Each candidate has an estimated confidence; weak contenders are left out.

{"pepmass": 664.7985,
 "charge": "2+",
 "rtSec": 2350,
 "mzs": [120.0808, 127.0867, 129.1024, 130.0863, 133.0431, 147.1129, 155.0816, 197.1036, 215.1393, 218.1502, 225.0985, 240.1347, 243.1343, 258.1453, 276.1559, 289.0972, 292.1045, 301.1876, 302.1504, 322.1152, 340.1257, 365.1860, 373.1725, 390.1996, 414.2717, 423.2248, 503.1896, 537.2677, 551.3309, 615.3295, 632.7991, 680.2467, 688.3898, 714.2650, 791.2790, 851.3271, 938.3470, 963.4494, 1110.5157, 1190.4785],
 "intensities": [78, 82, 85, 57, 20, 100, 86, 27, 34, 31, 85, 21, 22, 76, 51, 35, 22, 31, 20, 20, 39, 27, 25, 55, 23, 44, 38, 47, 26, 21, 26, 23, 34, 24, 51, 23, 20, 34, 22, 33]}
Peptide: GPFC(+57.02)DHHLM(+15.99)AK (99%)
Modified residues: carbamidomethylation on C4 and oxidation on M9
Elemental formula: C57H85N17O16S2
Calculated mass: 1327.5802 Da
Error: +1.7 ppm
Intensity explained: 53%
Protein match: Small ribosomal subunit protein uS19 (rpsS, Q8RIF9)
Observed mass: 1327.582 Da
Peak annotations:
- y(1), 147.1129
- b(2), 155.0816
- y(1)-H2O, 129.1024
- a(2), 127.0867
- immonium F, 120.0808
- y(1)-NH3, 130.0863
- y(8)-CH4SO, 963.4494
- y(6)-CH4SO, 688.3898
- y(2), 218.1502
- y(3)-CH4SO, 301.1876
- y(3), 365.1860
- y(5)-CH4SO, 551.3309
- parent-CH4SO^2, 632.7991
- b(6), 714.2650
- b(7), 851.3271
- y(4)-CH4SO, 414.2717
- y(9)-CH4SO, 1110.5157
- y(5), 615.3295
- b(3), 302.1504
- immonium C(cam), 133.0431
Further peaks fit a co-eluting peptide: HSDYC(+57.02)QFNEK, 2+, precursor 664.27. Ions: b(2) 225.0985, y(2) 276.1559, b(3) 340.1257, y(3) 390.1996, b(4) 503.1896, y(4) 537.2677, b(6) 791.2790, b(7) 938.3470, y(9) 1190.4785

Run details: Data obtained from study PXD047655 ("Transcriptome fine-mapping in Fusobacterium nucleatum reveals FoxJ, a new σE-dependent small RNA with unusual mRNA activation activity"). The material is from Fusobacterium nucleatum subsp. nucleatum ATCC 23726. Recorded for this sample: strain: ATCC 23726; material: cells; genome: NZ_CP028109.1. The protease here was trypsin. Instrument and fragmentation method: Orbitrap Fusion, HCD.